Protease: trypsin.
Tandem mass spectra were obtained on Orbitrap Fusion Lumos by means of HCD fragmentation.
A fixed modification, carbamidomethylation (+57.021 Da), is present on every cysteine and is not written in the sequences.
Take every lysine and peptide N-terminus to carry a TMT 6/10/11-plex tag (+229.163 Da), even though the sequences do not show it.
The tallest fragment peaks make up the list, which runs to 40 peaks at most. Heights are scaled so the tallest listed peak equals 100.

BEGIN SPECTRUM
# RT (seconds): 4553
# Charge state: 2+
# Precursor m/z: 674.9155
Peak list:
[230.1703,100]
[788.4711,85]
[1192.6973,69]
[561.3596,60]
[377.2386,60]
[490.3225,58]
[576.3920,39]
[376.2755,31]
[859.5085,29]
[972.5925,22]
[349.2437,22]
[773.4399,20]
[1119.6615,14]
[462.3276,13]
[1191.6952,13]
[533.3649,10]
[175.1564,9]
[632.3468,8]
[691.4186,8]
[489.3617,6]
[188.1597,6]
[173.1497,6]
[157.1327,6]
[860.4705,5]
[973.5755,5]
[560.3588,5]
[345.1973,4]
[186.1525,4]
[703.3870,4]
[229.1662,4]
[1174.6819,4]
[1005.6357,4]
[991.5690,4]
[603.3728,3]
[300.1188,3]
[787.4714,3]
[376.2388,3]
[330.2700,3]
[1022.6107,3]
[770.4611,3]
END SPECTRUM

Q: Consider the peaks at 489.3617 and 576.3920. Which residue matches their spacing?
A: The distance between the peaks is 87.0303, which fits the residue mass of serine (S), 87.0320.

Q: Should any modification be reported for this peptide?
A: Modifications to report: none.

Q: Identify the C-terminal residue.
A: Lysine, K.

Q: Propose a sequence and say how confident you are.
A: FLAPDSLK 0.99

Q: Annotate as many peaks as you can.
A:
cleaved tag	230.1703
internal-PDS	300.1188
a1	349.2437
y1	376.2755
b1	377.2386
a2	462.3276
y2	489.3617
b2	490.3225
a3	533.3649
b3	561.3596
y3	576.3920
y4	691.4186
y5-H2O	770.4611
b5	773.4399
y5	788.4711
y6	859.5085
b6	860.4705
y7	972.5925

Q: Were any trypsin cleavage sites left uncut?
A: There are none.